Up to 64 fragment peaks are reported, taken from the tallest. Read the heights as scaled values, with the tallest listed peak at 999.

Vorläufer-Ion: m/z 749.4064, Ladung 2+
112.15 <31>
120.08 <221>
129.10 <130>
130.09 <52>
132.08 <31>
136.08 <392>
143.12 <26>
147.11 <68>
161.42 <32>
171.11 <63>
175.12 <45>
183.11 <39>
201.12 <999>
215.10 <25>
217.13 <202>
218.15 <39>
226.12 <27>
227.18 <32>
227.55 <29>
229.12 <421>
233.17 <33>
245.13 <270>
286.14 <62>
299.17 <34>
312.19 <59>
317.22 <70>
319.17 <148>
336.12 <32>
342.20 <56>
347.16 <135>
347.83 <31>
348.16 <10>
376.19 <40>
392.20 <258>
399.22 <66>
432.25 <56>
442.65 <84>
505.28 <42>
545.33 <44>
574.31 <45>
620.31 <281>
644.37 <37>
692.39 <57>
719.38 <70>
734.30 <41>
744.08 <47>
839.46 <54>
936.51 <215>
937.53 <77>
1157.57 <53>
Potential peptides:
* DLLGYPFFLDVAK, 0.99
Modified residues: none; Molecular formula: C74H108N14O19; Monoisotopic mass: 1496.7915 Da; Precursor error: +4.5 ppm; Bonds covered: 11 of 12; Protein match: FAD synthase (HMPREF9195_00052, A0AA87NW84)
Fragment matches:
112.15 <31> [unknown]
120.08 <221> [immonium F]
129.10 <130> [y1-H2O]
130.09 <52> [y1-NH3]
132.08 <31> [unknown]
136.08 <392> [immonium Y]
143.12 <26> [int(LG-CO)]
147.11 <68> [y1]
161.42 <32> [unknown]
171.11 <63> [int(LG)]
175.12 <45> [unknown]
183.11 <39> [unknown]
201.12 <999> [a2]
215.10 <25> [int(DV)]
217.13 <202> [int(PF-CO)]
218.15 <39> [y2]
226.12 <27> [unknown]
227.18 <32> [int(LL)]
227.55 <29> [unknown]
229.12 <421> [b2]
233.17 <33> [unknown]
245.13 <270> [int(PF)]
286.14 <62> [int(DVA)]
299.17 <34> [unknown]
312.19 <59> [unknown]
317.22 <70> [y3]
319.17 <148> [unknown]
336.12 <32> [unknown]
342.20 <56> [b3]
347.16 <135> [unknown]
347.83 <31> [unknown]
348.16 <10> [unknown]
376.19 <40> [int(FLD)]
392.20 <258> [int(PFF)]
399.22 <66> [b4]
432.25 <56> [y4]
442.65 <84> [unknown]
505.28 <42> [int(PFFL)]
545.33 <44> [y5]
574.31 <45> [unknown]
620.31 <281> [int(PFFLD)]
644.37 <37> [unknown]
692.39 <57> [y6]
719.38 <70> [int(PFFLDV)]
734.30 <41> [unknown]
744.08 <47> [unknown]
839.46 <54> [y7]
936.51 <215> [y8]
937.53 <77> [unknown]
1157.57 <53> [unknown]

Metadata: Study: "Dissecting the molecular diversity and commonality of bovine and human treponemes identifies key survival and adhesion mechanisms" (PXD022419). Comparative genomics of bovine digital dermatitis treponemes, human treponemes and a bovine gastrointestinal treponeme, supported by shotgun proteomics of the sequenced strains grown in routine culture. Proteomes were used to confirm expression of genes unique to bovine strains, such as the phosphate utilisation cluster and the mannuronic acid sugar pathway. The sample: organism: Treponema sp. T19; material: cell pellet. Digestion of the proteins employed trypsin. Instrument used: Q Exactive.